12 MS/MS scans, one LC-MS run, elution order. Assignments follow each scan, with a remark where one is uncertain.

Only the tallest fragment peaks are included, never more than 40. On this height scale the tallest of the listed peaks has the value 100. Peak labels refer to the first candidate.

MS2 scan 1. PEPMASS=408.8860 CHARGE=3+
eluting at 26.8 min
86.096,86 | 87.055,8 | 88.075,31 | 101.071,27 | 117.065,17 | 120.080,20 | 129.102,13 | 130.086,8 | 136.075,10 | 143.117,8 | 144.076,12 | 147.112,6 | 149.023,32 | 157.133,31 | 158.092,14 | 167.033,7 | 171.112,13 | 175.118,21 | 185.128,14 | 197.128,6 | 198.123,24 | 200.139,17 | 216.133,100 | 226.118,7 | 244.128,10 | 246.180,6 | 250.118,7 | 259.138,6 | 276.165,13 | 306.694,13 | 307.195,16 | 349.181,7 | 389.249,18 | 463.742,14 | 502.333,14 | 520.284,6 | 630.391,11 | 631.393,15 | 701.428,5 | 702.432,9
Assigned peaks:
175.118: y1 +R
349.181: y3 +SS
463.742: y8^2
520.284: y9^2 +L
87.055: a1
158.092: a2
86.096: L/I immonium
101.071: Q immonium
Sequence: NALAH[+57.0215]ALQSSR
ID confidence: 0.35

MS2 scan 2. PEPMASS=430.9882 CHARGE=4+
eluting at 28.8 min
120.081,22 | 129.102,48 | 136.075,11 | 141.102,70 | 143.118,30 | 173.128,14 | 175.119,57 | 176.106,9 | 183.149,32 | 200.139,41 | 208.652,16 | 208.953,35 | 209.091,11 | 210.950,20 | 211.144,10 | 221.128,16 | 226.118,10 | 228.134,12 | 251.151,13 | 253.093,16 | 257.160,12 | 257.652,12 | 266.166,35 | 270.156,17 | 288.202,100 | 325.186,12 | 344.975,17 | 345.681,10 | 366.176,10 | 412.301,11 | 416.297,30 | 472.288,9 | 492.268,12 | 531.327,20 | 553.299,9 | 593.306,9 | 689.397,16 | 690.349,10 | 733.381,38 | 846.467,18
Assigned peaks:
175.119: y1 +R
288.202: y2 +L
416.297: y3 +K
208.652: y3^2
531.327: y4 +D
266.166: y4^2
733.381: y6 +SD
846.467: y7 +L
492.268: y8^2 +H
200.139: y3-NH3^2
257.160: y4-H2O^2
257.652: y4-NH3^2
183.149: internal-PL-CO
211.144: internal-PL
228.134: internal-LN
251.151: internal-HL
253.093: internal-DH
325.186: internal-PLN
366.176: internal-IDH
553.299: internal-PLNID
Sequence: [+57.0215]-KPLNIDHLSDDKLR
ID confidence: 0.35
Other possibilities: KPLNIDH[+57.0215]LSDDKLR (0.10); KPLNID[+57.0215]HLSDDKLR (0.10)

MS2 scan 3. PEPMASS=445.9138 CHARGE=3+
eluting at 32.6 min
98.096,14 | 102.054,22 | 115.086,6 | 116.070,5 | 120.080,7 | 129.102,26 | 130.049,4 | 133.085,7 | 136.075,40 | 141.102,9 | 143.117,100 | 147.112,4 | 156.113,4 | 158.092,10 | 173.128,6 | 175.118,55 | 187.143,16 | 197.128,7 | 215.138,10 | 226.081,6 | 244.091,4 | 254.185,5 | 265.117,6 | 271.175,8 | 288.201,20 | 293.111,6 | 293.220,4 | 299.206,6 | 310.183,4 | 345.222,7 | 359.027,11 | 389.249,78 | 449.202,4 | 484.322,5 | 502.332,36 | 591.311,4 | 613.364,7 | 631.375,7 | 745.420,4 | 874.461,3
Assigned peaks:
175.118: y1 +R
288.201: y2 +L
389.249: y3 +T
502.332: y4 +L
631.375: y5 +E
745.420: y6 +N
874.461: y7 +E
299.206: b2 +[+57.0215]-LK
591.311: b4 +YE
158.092: y1-NH3
271.175: y2-NH3
484.322: y4-H2O
613.364: y5-H2O
141.102: b2-H2O^2
143.117: a1
187.143: internal-LT-CO
197.128: internal-LT-H2O
215.138: internal-LT
226.081: internal-EN-H2O
244.091: internal-EN
265.117: internal-YE-CO
293.111: internal-YE
102.054: E immonium
136.075: Y immonium
Sequence: [+57.0215]-LKYENELTLR
ID confidence: 0.70

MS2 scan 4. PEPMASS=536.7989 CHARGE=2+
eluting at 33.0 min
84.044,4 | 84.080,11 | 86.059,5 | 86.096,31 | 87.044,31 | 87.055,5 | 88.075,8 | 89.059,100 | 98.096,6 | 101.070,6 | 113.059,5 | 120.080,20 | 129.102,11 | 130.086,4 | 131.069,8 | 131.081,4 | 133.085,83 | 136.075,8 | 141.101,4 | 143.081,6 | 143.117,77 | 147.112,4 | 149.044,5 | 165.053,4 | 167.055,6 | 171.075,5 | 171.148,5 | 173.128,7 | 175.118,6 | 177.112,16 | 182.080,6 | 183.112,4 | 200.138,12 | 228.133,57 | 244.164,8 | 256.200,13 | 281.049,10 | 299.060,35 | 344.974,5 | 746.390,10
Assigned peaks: none made
Sequence: unassigned

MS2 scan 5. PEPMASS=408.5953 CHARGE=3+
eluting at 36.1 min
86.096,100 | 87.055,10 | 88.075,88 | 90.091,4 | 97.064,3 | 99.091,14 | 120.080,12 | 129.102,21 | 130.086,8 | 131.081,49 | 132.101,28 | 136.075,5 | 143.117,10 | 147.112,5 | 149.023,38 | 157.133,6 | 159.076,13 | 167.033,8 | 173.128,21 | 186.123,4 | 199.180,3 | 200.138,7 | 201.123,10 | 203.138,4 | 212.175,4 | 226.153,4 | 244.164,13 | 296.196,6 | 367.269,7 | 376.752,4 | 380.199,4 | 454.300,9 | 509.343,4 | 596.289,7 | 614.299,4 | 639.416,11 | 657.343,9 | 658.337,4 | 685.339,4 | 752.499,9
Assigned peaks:
147.112: y1 +K
244.164: y2 +P
454.300: y4 +PL
639.416: y6 +GK
752.499: y7 +L
376.752: y7^2
159.076: b2 +SA
129.102: y1-H2O
130.086: y1-NH3
226.153: y2-H2O
131.081: a2
86.096: L/I immonium
Sequence: SAISILGKPLPK
ID confidence: 0.99
Molecular formula: C57H102N14O15
Monoisotopic mass: 1222.7649 Da
Cleavages seen: 6 of 11
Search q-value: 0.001

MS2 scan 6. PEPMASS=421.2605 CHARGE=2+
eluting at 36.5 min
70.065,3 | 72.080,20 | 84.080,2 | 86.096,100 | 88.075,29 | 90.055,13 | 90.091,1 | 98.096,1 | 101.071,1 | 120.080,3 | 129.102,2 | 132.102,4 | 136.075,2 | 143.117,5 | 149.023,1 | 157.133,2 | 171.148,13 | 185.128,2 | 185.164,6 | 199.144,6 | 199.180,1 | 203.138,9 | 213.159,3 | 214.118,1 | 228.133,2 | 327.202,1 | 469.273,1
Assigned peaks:
90.055: y1 +A
203.138: y2 +L
199.144: b2 +VV
327.202: b4 +AG
185.128: y2-H2O
171.148: a2
214.118: internal-AAA
228.133: internal-VAG
72.080: V immonium
86.096: L/I immonium
Sequence: VVAGVAAALA
ID confidence: 0.60

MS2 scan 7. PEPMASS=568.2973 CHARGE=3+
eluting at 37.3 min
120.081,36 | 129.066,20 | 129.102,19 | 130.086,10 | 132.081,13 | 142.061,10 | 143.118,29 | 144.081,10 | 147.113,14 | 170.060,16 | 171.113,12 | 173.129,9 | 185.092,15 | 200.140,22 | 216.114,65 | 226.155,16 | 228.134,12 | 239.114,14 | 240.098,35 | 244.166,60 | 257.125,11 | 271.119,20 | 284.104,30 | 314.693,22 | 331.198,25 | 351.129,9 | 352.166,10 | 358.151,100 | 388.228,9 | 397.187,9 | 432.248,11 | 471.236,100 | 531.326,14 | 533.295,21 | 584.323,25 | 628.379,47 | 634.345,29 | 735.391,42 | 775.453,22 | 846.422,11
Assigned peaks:
147.113: y1 +K
244.166: y2 +P
331.198: y3 +S
432.248: y4 +T
533.295: y5 +T
634.345: y6 +T
735.391: y7 +T
358.151: b2 +[+57.0215]-WN
471.236: b3 +L
584.323: b4 +L
129.102: y1-H2O
130.086: y1-NH3
226.155: y2-H2O
846.422: y8-NH3
216.114: a1
185.092: internal-SP
200.140: internal-NL-CO
228.134: internal-NL
257.125: internal-QQ
Sequence: [+57.0215]-WNLLQQQTTTTSPK
ID confidence: 0.75

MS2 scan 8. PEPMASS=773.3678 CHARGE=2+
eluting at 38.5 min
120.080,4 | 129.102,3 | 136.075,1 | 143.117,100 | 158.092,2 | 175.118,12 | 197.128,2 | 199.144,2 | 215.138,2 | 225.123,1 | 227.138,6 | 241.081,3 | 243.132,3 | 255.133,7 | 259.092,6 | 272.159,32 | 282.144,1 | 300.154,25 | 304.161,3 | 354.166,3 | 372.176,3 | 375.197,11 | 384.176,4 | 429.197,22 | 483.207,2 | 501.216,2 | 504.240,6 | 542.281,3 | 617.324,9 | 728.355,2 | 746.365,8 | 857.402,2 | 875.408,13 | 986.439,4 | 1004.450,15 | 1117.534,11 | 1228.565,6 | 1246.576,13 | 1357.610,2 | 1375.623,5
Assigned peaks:
175.118: y1 +R
304.161: y2 +E
375.197: y3 +A
504.240: y4 +E
617.324: y5 +I
746.365: y6 +E
875.408: y7 +E
1004.450: y8 +E
1117.534: y9 +L
1246.576: y10 +E
1375.623: y11 +E
300.154: b2 +[+57.0215]-IE
429.197: b3 +E
542.281: b4 +L
158.092: y1-NH3
728.355: y6-H2O
857.402: y7-H2O
986.439: y8-H2O
1228.565: y10-H2O
1357.610: y11-H2O
282.144: b2-H2O
143.117: a1
272.159: a2
215.138: internal-EL-CO
225.123: internal-EL-H2O
241.081: internal-EE-H2O
243.132: internal-EL
259.092: internal-EE
354.166: internal-EEL-H2O
372.176: internal-EEL
501.216: internal-EELE
Sequence: [+57.0215]-IEELEEEIEAER
ID confidence: 0.40
Other possibilities: [+57.0215]-IEELEEELEAER (0.40)

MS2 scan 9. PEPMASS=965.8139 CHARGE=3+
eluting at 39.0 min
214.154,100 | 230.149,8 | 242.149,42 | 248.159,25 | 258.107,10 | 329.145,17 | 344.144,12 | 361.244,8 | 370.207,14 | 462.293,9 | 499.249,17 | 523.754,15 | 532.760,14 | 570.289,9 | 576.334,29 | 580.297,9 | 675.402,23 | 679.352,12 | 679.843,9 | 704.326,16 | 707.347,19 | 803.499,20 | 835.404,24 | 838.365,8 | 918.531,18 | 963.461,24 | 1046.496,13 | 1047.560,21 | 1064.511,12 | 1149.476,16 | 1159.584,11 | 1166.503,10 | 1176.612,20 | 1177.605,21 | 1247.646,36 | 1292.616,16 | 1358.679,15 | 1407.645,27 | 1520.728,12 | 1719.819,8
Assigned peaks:
248.159: y2 +TK
361.244: y3 +L
462.293: y4 +T
576.334: y5 +N
675.402: y6 +V
803.499: y7 +K
918.531: y8 +D
1047.560: y9 +E
1176.612: y10 +E
1247.646: y11 +A
242.149: b2 +[+57.0215]-AL
370.207: b3 +Q
499.249: b4 +E
570.289: b5 +A
707.347: b6 +H
835.404: b7 +Q
963.461: b8 +Q
1064.511: b9 +T
532.760: b9^2
1177.605: b10 +L
1292.616: b11 +D
1407.645: b12 +D
704.326: b12^2
1520.728: b13 +L
1719.819: b15 +QA
230.149: y2-H2O
1358.679: y12-NH3
679.352: y12-H2O^2
679.843: y12-NH3^2
1046.496: b9-H2O
523.754: b9-H2O^2
1159.584: b10-H2O
580.297: b10-H2O^2
214.154: a2
258.107: internal-QE
329.145: internal-QEA
344.144: internal-LDD
Sequence: [+57.0215]-ALQEAHQQTLDDLQAEEDKVNTLTK
ID confidence: 0.75

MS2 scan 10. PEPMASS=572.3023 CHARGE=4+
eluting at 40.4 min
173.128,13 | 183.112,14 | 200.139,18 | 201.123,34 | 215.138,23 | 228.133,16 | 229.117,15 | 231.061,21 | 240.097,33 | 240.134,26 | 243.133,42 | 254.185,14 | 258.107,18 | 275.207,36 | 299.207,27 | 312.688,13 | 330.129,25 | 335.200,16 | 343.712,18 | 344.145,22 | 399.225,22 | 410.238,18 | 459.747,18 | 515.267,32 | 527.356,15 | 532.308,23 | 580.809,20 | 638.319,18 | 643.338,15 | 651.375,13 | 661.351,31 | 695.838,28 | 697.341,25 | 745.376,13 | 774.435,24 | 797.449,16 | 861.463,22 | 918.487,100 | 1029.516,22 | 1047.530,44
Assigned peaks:
275.207: y2 +KK
532.308: y4 +QE
661.351: y5 +E
774.435: y6 +L
861.463: y7 +S
918.487: y8 +G
459.747: y8^2
1047.530: y9 +E
580.809: y10^2 +L
638.319: y11^2 +D
695.838: y12^2 +D
745.376: y13^2 +V
299.207: b2 +[+57.0215]-IK
335.200: b5^2 +LEQ
797.449: b6 +Q
399.225: b6^2
643.338: y5-H2O
1029.516: y9-H2O
515.267: y9-H2O^2
651.375: b5-H2O
173.128: internal-SL-CO
183.112: internal-SL-H2O
200.139: internal-QV-CO
201.123: internal-SL
215.138: internal-LE-CO
228.133: internal-QV
229.117: internal-DL
231.061: internal-DD
240.097: internal-EQ-H2O
243.133: internal-LE
258.107: internal-EQ
330.129: internal-VDD
344.145: internal-DDL
Sequence: [+57.0215]-IKLEQQVDDLEGSLEQEKK
ID confidence: 0.65
Other possibilities: IK[+57.0215]LEQQVDDLEGSLEQEKK (0.05)

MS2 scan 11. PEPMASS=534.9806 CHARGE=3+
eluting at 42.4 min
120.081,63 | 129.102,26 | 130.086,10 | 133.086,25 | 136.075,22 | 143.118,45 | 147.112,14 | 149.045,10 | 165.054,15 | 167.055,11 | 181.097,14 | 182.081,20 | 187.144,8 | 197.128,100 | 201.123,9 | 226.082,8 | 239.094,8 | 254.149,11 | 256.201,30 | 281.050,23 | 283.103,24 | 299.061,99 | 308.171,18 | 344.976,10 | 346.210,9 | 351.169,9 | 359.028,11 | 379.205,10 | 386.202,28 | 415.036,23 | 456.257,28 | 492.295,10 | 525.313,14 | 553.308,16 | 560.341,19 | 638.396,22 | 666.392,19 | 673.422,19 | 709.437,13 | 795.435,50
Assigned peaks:
147.112: y1 +K
525.313: y5
638.396: y6 +L
709.437: y7 +A
456.257: b3 +[+57.0215]-RIE
553.308: b4 +P
666.392: b5 +L
795.435: b6 +E
129.102: y1-H2O
130.086: y1-NH3
201.123: y2-NH3
308.171: internal-LGH
379.205: internal-ALGH
Sequence: [+57.0215]-RIEPLEVALGHLAK
ID confidence: 0.65

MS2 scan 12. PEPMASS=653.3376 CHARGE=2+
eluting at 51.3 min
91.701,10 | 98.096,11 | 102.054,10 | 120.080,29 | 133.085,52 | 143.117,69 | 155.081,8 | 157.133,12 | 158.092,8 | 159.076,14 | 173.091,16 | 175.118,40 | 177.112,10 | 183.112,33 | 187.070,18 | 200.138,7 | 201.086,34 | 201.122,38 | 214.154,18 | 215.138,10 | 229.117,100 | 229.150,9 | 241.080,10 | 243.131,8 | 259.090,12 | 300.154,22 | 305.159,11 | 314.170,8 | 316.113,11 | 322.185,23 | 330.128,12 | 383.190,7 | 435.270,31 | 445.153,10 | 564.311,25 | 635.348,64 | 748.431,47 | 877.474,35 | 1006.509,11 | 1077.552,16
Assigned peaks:
175.118: y1 +R
322.185: y2 +F
435.270: y3 +I
564.311: y4 +E
635.348: y5 +A
748.431: y6 +L
877.474: y7 +E
1006.509: y8 +E
1077.552: y9 +A
229.117: b2 +ID
300.154: b3 +A
158.092: y1-NH3
305.159: y2-NH3
201.122: a2
159.076: internal-DA-CO
173.091: internal-AE-CO
187.070: internal-DA
201.086: internal-AE
215.138: internal-EL-CO
241.080: internal-EE-H2O
243.131: internal-EL
259.090: internal-EE
314.170: internal-ELA
316.113: internal-DAE
330.128: internal-AEE
445.153: internal-DAEE
102.054: E immonium
120.080: F immonium
Sequence: IDAEELAEIFR
ID confidence: 0.99
Molecular formula: C58H92N14O20
Monoisotopic mass: 1304.6612 Da
Cleavages seen: 9 of 10
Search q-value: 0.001

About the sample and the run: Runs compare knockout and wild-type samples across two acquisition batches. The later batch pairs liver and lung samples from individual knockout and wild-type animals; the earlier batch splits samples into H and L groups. Conditions of this sample: genotype: wild type. Enzyme used for proteolysis: trypsin. The data were collected using HCD fragmentation.